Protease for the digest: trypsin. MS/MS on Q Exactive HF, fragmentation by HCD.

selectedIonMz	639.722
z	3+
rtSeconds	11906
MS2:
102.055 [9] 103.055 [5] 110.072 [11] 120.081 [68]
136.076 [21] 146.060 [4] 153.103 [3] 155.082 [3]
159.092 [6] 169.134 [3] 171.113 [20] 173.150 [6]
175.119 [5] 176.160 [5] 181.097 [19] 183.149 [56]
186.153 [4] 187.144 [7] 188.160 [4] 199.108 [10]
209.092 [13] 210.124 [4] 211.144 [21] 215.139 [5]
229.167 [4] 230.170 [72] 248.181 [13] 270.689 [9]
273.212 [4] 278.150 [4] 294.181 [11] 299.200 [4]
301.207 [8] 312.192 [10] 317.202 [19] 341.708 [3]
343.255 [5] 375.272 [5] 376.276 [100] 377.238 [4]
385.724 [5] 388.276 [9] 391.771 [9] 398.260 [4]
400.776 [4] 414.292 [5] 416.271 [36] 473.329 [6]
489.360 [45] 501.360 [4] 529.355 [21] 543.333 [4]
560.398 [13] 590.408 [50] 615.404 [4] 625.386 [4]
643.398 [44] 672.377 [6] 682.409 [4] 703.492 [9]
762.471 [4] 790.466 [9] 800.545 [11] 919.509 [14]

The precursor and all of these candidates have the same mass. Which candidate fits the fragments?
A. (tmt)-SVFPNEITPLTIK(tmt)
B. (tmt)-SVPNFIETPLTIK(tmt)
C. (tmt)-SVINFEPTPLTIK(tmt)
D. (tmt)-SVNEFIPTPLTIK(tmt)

The answer is (tmt)-SVINFEPTPLTIK(tmt), option C. Matching the b and y ions to the spectrum gives 8 for A, 8 for B, 12 for C and 9 for D.

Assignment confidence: 99%
Fragment matches: 102.055 immonium E, 120.081 immonium F, 171.113 internal PT-28, 181.097 internal PT-18, 183.149 internal PL-28, 187.144 internal LT-28, 199.108 internal PT, 211.144 internal PL, 215.139 internal LT, 230.170 cleaved tag, 294.181 internal TPL-18, 312.192 internal TPL, 317.202 b1, 376.276 y1, 388.276 a2, 391.771 y5-18(2+), 398.260 b2-18, 400.776 y5(2+), 416.271 b2, 489.360 y2, 501.360 a3, 529.355 b3, 590.408 y3, 615.404 a4, 625.386 b4-18, 643.398 b4, 703.492 y4, 762.471 a5, 790.466 b5, 800.545 y5, 919.509 b6